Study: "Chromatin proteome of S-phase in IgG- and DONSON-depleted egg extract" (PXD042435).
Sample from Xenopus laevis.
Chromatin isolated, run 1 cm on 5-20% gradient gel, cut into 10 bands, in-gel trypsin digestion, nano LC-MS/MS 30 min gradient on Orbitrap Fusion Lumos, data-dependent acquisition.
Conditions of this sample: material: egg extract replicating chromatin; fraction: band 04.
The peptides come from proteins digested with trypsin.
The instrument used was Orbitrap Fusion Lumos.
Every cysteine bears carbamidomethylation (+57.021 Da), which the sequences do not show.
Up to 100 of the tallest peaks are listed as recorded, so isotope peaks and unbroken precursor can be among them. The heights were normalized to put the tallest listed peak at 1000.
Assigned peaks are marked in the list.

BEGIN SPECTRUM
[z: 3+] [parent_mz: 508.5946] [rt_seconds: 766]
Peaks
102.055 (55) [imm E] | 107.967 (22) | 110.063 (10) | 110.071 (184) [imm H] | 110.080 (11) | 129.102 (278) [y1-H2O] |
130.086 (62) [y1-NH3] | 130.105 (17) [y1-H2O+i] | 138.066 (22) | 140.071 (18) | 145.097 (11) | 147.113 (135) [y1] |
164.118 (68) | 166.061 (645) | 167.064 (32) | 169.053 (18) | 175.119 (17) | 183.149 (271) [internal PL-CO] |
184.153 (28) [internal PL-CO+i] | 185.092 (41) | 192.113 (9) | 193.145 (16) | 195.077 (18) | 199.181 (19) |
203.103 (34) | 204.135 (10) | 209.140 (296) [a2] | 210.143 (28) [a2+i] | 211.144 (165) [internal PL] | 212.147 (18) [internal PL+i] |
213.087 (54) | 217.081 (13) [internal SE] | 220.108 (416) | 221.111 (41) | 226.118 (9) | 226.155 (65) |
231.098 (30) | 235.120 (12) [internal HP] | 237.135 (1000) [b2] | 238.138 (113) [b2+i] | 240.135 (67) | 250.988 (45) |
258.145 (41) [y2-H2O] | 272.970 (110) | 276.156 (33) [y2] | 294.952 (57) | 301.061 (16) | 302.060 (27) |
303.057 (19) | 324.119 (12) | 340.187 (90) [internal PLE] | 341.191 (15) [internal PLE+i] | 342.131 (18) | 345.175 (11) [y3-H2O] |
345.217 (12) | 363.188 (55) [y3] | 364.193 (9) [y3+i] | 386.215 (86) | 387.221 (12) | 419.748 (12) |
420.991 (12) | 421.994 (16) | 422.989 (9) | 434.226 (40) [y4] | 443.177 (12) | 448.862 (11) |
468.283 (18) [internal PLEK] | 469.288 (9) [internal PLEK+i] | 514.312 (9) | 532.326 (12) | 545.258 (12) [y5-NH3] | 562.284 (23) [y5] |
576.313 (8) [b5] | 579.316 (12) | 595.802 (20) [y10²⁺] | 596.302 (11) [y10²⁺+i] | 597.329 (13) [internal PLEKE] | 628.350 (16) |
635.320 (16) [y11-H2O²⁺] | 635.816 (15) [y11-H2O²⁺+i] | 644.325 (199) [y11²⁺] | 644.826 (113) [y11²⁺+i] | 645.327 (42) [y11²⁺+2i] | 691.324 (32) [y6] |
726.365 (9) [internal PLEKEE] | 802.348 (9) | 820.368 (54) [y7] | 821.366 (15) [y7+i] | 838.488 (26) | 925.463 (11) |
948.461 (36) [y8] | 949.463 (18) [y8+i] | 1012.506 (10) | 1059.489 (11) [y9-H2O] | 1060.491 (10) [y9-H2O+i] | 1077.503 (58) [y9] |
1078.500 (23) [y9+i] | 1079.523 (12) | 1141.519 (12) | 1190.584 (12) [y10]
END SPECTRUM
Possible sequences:
- VHPLEKEEQASEK [99%]
Chemical formula: C65H106N18O24
Calculated monoisotopic mass: 1522.7627 Da
Precursor mass error: -0.5 ppm
Bond coverage: 11 of 12
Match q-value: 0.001
Neutral mass: 1522.762 Da
Order taken from the database: V1-H2